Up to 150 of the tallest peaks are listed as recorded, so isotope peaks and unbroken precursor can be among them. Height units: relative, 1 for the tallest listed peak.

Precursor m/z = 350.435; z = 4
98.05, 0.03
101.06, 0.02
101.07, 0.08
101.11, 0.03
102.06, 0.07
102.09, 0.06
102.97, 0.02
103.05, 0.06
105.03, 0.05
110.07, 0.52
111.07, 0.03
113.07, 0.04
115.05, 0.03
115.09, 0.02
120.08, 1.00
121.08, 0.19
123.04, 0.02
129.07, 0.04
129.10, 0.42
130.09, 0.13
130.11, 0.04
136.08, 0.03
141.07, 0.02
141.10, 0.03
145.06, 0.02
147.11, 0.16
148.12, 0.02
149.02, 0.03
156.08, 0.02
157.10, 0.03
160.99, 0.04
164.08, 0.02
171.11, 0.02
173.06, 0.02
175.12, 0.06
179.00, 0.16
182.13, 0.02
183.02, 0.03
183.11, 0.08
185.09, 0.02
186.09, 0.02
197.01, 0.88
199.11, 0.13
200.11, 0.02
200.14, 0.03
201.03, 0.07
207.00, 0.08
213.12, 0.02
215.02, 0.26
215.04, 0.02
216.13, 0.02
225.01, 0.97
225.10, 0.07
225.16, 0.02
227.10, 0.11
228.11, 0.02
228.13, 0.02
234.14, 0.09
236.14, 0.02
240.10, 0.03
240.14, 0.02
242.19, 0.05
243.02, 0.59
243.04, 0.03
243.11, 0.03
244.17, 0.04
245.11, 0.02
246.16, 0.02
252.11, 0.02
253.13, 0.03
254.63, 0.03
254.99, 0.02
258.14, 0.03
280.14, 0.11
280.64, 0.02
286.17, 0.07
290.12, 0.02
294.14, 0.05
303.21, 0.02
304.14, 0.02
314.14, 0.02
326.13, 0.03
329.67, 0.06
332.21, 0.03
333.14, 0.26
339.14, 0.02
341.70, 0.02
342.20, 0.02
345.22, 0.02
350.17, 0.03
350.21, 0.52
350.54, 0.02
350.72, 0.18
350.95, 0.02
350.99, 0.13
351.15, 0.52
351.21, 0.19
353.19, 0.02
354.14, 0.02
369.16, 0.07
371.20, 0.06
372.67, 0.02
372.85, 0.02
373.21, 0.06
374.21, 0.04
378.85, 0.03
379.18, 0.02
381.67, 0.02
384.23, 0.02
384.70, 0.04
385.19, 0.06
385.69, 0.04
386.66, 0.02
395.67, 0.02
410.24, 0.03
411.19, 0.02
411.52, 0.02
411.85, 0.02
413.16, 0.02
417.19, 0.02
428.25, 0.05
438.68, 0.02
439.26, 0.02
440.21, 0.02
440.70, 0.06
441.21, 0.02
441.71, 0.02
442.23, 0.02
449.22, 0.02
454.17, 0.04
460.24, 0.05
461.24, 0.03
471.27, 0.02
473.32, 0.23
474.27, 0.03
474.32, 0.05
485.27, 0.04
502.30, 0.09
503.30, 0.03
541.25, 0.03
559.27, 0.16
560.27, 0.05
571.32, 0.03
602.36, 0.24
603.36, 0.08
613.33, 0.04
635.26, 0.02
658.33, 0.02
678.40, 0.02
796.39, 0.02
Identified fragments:
* 147.11 = y1 +K
* 234.14 = y2 +S
* 371.20 = y3 +H
* 559.27 = y5 +GM
* 280.14 = y5++
* 658.33 = y6 +V
* 329.67 = y6++
* 242.19 = b2 +KL
* 428.25 = b4 +EG
* 485.27 = b5 +G
* 613.33 = b6 +Q
* 129.10 = y1-H2O
* 130.09 = y1-NH3
* 216.13 = y2-H2O
* 353.19 = y3-H2O
* 541.25 = y5-H2O
* 384.70 = y7-H2O++
* 385.19 = y7-NH3++
* 449.22 = y8-NH3++
* 225.16 = b2-NH3
* 410.24 = b4-H2O
* 101.11 = a1
* 101.07 = imm. Q
* 102.06 = imm. E
* 110.07 = imm. H
* 111.07 = imm. H isotope
* 130.11 = y1-H2O isotope
* 148.12 = y1 isotope
* 280.64 = y5++ isotope
* 385.69 = y7-NH3++ isotope
* 560.27 = y5 isotope
Top hit: KLEGGQQVGMHSK
Certainty: confident
Modified residues: none; Molecular formula: C58H99N19O19S; Calculated monoisotopic mass: 1397.7085 Da; Explained intensity: 21%; From protein: Serine/threonine-protein kinase Nek9 (NEK9, Q8TD19); Position in protein: 933-945

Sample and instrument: Species listed for the study: Homo sapiens and Mus musculus. Digested with trypsin. The spectra were recorded on Q Exactive.